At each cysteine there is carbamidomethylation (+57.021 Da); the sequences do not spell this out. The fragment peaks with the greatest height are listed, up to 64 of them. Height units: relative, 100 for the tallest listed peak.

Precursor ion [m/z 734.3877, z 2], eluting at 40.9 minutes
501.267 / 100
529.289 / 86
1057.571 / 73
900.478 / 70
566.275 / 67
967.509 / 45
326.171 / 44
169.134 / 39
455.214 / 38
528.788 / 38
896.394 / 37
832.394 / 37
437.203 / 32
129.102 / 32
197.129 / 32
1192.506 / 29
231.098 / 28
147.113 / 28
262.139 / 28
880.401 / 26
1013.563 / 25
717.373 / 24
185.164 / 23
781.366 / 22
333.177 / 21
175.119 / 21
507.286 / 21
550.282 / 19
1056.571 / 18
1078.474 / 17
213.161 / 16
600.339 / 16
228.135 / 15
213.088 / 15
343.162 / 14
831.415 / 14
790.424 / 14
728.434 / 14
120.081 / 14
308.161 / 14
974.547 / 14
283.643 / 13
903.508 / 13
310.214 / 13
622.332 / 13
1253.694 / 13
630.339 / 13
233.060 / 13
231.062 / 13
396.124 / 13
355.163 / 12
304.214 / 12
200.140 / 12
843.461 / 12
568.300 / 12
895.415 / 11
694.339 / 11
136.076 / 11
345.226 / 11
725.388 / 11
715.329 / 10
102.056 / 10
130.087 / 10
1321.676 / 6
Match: [Gln->pyro-Glu]-QITELGDKVPAADK
Posterior probability: 99%
Also possible: -
Mass error: -0.6 ppm | Intensity explained: 43% | Cleavages seen: 11 of 13 | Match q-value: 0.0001 | From protein: Chaperone protein DnaK2 (dnaK2, P22358) | Location: 544-557 | Protein's organism: Synechocystis sp. | Measured neutral mass: 1466.761 Da
Marked peaks: 102.056 immonium E, 129.102 y_1-H2O, 130.087 y_1-NH3, 147.113 y_1, 197.129 a_2, 262.139 y_2, 308.161 b_3-H2O, 326.171 b_3, 333.177 y_3, 355.163 int(PAAD), 437.203 b_4-H2O, 455.214 b_4, 501.267 y_5, 507.286 y_10++, 550.282 b_5-H2O, 568.300 b_5, 600.339 y_6, 622.332 y_12++, 725.388 p-H2O++, 728.434 y_7, 843.461 y_8, 900.478 y_9, 967.509 b_9, 1013.563 y_10, 1321.676 b_13

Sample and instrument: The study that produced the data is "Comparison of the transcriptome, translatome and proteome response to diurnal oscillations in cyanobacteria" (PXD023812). Sample species: Synechocystis sp. PCC 6803 substr. GT-I. Sample details: strain: PCC 6803 substrain GT-I; material: cells; medium: BG-11; setting: turbidostat photobioreactor, artificial day-night light regime, 7% CO2. Proteolysis: trypsin. The peptide ions were fragmented by HCD; the mass spectrometer was Q Exactive HF.